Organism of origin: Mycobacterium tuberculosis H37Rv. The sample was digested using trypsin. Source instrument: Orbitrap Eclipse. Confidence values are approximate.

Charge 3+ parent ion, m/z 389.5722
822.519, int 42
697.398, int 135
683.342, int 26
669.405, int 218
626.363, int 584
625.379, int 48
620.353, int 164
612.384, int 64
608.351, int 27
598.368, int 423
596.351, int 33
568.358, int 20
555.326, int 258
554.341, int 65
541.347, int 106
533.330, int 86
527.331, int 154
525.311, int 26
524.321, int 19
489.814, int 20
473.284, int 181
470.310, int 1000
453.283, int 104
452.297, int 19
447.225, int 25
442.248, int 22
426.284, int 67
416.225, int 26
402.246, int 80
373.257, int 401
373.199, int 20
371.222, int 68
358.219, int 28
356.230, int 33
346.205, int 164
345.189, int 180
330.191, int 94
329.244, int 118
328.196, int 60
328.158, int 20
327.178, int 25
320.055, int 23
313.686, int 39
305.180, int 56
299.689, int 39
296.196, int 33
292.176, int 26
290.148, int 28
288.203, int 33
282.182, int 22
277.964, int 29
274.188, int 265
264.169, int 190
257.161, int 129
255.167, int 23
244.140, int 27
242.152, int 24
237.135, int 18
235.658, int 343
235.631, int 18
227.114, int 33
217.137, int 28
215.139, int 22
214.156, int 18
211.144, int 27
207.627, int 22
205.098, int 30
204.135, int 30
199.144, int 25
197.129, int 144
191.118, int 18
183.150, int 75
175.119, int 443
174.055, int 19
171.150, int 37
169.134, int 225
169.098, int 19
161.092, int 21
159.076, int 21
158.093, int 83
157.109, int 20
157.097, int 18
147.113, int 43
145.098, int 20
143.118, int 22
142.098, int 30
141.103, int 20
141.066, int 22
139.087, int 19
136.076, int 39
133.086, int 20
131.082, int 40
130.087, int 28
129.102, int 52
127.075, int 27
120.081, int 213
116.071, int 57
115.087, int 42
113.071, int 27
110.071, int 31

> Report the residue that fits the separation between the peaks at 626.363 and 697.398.
The interval measures 71.035 and matches alanine (A), residue mass 71.037.

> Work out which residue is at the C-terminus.
Residue: arginine (R).

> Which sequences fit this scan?
TSRPLAAPVVR 99%

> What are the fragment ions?
141.103 [int. AP-CO], 157.109 [y1-H2O], 158.093 [y1-NH3], 161.092 [a2], 169.098 [int. AP], 169.134 [int. PV-CO], 171.150 [int. VV-CO], 175.119 [y1], 183.150 [int. PL-CO], 197.129 [int. PV], 199.144 [int. VV], 211.144 [int. PL], 235.658 [y4 2+], 244.140 [int. SR], 257.161 [y2-NH3], 274.188 [y2], 282.182 [int. PLA], 296.196 [int. PVV], 313.686 [b6 2+], 327.178 [b3-H2O], 328.158 [b3-NH3], 345.189 [b3], 356.230 [y3-NH3], 373.257 [y3], 452.297 [y4-H2O], 453.283 [y4-NH3], 470.310 [y4], 489.814 [y9 2+], 524.321 [y5-NH3], 527.331 [a5], 533.330 [y10 2+], 541.347 [y5], 555.326 [b5], 598.368 [a6], 608.351 [b6-H2O], 612.384 [y6], 626.363 [b6], 669.405 [a7], 697.398 [b7], 822.519 [y8]